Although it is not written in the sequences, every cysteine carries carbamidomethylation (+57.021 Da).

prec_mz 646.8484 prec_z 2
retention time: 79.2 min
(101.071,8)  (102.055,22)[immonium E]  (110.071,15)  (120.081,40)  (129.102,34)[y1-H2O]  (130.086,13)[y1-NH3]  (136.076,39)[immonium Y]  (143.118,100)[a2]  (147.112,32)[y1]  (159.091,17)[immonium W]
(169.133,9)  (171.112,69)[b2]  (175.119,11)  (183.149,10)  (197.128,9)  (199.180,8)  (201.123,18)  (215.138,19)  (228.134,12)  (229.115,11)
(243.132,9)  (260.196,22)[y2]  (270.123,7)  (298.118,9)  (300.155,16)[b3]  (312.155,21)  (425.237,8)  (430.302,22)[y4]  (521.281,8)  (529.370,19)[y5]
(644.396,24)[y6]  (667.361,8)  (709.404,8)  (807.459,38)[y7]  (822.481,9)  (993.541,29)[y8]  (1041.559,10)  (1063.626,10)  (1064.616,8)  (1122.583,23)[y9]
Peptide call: AVEWYDVGIIK (99%)
PTMs: none; Formula: C62H93N13O17; Theoretical neutral mass: 1291.6812 Da; Precursor mass error: +0.8 ppm; Explained intensity: 65%; Backbone bonds with an ion: 8 of 10

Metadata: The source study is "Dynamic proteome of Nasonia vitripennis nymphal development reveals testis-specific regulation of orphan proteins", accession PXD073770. Taxon: Nasonia vitripennis. Digested with trypsin. Measured on Q Exactive HF.